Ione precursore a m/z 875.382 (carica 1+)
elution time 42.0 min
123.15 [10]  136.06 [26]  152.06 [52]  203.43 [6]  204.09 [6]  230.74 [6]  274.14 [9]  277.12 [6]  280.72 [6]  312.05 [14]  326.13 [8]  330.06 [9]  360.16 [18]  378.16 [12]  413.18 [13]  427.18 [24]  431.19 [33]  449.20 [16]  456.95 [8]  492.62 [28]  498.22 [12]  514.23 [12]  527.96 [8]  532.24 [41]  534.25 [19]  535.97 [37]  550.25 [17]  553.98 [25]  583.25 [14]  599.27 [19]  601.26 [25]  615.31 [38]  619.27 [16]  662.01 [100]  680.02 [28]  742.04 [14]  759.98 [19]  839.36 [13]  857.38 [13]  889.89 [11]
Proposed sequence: EFTATSGY
Match confidence: 0.99
Lower-ranked matches: none in contention
Modifications: none
Formula: C39H54N8O15
Theoretical neutral mass: 874.3709 Da
Matched intensity: 29%
Protein: Microtubule-associated protein 1B (MAP1B, P46821)
Position in protein: 1112-1119
Species: Homo sapiens
Residues whose order the peaks leave open: E1-F2, S6-Y8
Peak labels: 274.14 internal TAT, 277.12 b2, 326.13 y3, 378.16 b3, 427.18 y4, 431.19 b4-H2O, 449.20 b4, 498.22 y5, 532.24 b5-H2O, 550.25 b5, 599.27 y6, 619.27 b6-H2O, 857.38 prec-H2O

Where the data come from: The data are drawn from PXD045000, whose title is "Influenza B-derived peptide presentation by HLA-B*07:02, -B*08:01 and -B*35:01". Sample: Homo sapiens. Sample preparation did not include digestion with a protease. Source instrument: Q Exactive.